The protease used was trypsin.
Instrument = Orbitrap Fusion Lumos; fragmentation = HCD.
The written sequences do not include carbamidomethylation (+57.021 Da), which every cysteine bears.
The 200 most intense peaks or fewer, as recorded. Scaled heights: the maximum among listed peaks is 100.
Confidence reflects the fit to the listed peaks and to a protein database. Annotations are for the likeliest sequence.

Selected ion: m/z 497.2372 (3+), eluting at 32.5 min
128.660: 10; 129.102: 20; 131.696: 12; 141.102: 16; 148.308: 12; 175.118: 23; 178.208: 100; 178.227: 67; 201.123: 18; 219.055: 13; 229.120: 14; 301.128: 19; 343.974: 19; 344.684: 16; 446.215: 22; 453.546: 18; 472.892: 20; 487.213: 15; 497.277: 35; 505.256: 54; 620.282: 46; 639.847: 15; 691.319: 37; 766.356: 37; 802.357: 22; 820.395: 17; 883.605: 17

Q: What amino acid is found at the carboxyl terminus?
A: R, that is, arginine.

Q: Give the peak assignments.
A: 175.118 is y1 +R; 505.256 is y4 +GLC; 620.282 is y5 +D; 691.319 is y6 +A; 301.128 is b2 +HY; 802.357 is y7-NH3

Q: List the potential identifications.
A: HYQK[GG]QADGLCR
Confidence in the match: 99%

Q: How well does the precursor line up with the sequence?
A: The calculated m/z equals 497.2370; accordingly, the error equals +0.4 ppm.

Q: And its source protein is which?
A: Tyrosine-protein kinase Lyn (LYN, P07948), residues 210 to 220.

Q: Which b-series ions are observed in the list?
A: b2.